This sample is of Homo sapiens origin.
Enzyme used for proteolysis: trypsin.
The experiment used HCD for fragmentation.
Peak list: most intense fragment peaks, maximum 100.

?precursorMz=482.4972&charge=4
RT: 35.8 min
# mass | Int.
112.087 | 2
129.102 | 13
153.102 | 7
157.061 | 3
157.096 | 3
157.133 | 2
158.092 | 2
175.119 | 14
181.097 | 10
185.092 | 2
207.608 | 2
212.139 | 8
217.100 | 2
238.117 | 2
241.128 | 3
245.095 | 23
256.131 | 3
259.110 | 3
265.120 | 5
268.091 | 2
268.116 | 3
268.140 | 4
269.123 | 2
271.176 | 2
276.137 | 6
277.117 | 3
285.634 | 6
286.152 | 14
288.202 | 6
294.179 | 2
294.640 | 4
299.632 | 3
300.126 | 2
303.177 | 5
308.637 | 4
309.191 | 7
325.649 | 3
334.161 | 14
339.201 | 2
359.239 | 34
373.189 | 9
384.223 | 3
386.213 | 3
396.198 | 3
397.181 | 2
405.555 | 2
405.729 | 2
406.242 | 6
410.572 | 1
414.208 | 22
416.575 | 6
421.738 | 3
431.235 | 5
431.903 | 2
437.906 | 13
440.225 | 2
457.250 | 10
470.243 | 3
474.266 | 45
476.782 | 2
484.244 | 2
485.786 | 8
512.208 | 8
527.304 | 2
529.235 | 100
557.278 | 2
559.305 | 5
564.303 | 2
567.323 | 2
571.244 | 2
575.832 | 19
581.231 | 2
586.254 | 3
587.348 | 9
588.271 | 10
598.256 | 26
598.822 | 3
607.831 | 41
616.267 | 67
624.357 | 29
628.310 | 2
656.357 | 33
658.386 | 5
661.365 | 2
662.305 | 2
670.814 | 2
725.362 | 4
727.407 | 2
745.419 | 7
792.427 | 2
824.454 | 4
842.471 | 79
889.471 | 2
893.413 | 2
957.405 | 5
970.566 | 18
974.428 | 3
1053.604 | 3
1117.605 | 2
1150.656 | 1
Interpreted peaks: y1 +R = 175.119, y2 +I = 288.202, y3 +A = 359.239, y4 +D = 474.266, y5 +L = 587.348, y5(2+) = 294.179, y6 +A = 658.386, y7 +S = 745.419, y8 +P = 842.471, y8(2+) = 421.738, y9 +K = 970.566, y9(2+) = 485.786, y10 +M[+15.9949] = 1117.605, y10(2+) = 559.305, y11(2+) +P = 607.831, y11(3+) = 405.555, y12(2+) +P = 656.357, y12(3+) = 437.906, b2 +RE = 286.152, b3 +Q = 414.208, b3(2+) = 207.608, b4 +D = 529.235, b4(2+) = 265.120, b5 +S = 616.267, b5(2+) = 308.637, b8 +PPM[+15.9949] = 957.405, b12(2+) = 670.814, y1-17 = 158.092, y2-17 = 271.176, y7-18 = 727.407, y8-18 = 824.454, y9-18(2+) = 476.782, y10-64 = 1053.604, y10-64(2+) = 527.304, y11-64 = 1150.656, y11-64(2+) = 575.832, y11-18(2+) = 598.822, y12-64(2+) = 624.357, b2-18 = 268.140, b2-17 = 269.123, b3-18 = 396.198, b3-17 = 397.181, b4-17 = 512.208, b5-18 = 598.256, b5-18(2+) = 299.632, b5-17(2+) = 300.126, b8-64 = 893.413, b12-17(2+) = 662.305, a3 = 386.213, a5 = 588.271, int(SP-28) = 157.096, int(SP) = 185.092, int(PM[+15.9949]-28) = 217.100, int(PSA-18) = 238.117, int(PM[+15.9949]) = 245.095, int(PSA) = 256.131, int(M[+15.9949]K) = 276.137, int(PM[+15.9949]K) = 373.189, int(KPSA) = 384.223, int(PPM[+15.9949]K) = 470.243, int(PM[+15.9949]KPS) = 557.278, int(PM[+15.9949]KPSA) = 628.310, imm R-17 = 112.087
Likeliest peptide: REQDSPPM[+15.9949]KPSALDAIR
Confidence: 0.99
Mass error: -1.7 ppm
Neutral mass: 1925.960 Da